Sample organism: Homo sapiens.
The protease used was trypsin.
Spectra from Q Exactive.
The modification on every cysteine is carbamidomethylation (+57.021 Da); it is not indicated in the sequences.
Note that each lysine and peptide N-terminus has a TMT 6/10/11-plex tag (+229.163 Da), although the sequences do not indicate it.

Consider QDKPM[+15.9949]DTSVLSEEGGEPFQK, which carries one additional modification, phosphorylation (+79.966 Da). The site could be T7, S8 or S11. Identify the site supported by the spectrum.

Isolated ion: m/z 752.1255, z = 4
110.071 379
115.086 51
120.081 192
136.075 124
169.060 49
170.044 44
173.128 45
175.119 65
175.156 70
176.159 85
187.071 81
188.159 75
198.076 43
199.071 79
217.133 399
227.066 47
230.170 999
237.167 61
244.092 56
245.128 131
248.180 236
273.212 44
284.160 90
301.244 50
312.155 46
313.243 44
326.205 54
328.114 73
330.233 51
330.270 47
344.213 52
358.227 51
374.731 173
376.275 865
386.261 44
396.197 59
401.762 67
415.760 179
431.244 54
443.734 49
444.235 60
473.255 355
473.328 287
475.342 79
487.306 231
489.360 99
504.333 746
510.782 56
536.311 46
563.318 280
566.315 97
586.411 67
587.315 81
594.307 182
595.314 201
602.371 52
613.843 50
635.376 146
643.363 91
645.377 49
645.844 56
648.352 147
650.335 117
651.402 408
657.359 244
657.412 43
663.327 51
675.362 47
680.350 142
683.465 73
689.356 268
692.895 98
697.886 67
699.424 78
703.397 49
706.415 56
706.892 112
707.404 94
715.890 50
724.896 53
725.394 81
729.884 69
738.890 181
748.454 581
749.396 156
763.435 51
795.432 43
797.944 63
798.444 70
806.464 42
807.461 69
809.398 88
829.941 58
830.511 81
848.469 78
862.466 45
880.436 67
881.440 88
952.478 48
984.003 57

The modification is located at S11, i.e. QDKPM[+15.9949]DTSVLS[+79.9663]EEGGEPFQK. The ion evidence from b_8(2+) at 689.356, b_9(2+) at 738.890 and b_10(2+) at 795.432 matches a modified S11 and not a modification on S8. The observation of b_7(2+) at 645.844, b_8(2+) at 689.356 and b_9(2+) at 738.890 is consistent with S11 and inconsistent with T7.

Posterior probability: 85%
Close rivals: QDKPM[+15.9949]DTS[+79.9663]VLSEEGGEPFQK, probability 10%
Peak labels, taking the likeliest candidate: 120.081 is Imm-F, 230.170 is intact tag, 244.092 is int EGG, 326.205 is y_3(2+), 330.233 is a_1, 358.227 is b_1, 374.731 is y_4(2+), 376.275 is y_1, 415.760 is b_3(2+), 473.255 is b_2, 487.306 is y_2-NH3, 504.333 is y_2, 595.314 is b_6(2+), 645.844 is b_7(2+), 651.402 is y_3, 680.350 is b_8-H2O(2+), 689.356 is b_8(2+), 729.884 is b_9-H2O(2+), 738.890 is b_9(2+), 748.454 is y_4, 795.432 is b_10(2+), 829.941 is b_11-H3PO4(2+), 830.511 is b_3